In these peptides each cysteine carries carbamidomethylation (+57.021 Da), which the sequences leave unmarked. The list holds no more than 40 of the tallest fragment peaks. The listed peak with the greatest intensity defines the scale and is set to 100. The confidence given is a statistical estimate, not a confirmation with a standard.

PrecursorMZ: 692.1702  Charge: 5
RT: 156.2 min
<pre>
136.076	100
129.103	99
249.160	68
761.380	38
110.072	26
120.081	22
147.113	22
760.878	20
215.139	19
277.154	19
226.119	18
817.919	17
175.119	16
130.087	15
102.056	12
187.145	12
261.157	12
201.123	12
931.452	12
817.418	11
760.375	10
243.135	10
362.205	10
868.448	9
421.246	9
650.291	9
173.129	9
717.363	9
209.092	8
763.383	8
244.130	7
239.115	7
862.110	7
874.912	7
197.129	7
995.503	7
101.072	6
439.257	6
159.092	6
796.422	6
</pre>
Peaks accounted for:
- immonium E, 102.06
- immonium H, 110.07
- immonium F, 120.08
- y1-H2O, 129.10
- y1-NH3, 130.09
- immonium Y, 136.08
- y1, 147.11
- int. VT-CO, 173.13
- int. TL-CO, 187.15
- int. TL-H2O, 197.13
- int. VT, 201.12
- int. TL, 215.14
- int. HT, 239.12
- int. LE, 243.14
- y2-NH3, 244.13
- a2, 249.16
- y2, 261.16
- b2, 277.15
- y3, 362.21
- y15^2, 874.91
- y16^2, 931.45
- y17^2, 995.50
Matches:
- LYLENKIHTLELKLEESHNRFSATEVTNK | probable
Calculated mass: 3455.8049 Da
Error: +2.8 ppm
Matched intensity: 70%
Backbone bonds with an ion: 7 of 28
Source protein: Cell cycle and apoptosis regulator protein 2 (CCAR2, Q8N163)
Residues: 827-855
Species: Homo sapiens
Neutral mass: 3455.815 Da
Stretches of unproven order: L1-Y2, L3-L12, E15-V26

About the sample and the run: Organism of origin: Homo sapiens. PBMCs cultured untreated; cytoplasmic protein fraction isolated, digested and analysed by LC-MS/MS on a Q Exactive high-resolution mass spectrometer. Experimental condition: material: peripheral blood mononuclear cells; treatment: untreated control; extract: cytoplasmic proteins; method: LC-MS/MS, Q Exactive. Protease used: trypsin. The peptide ions were fragmented by HCD.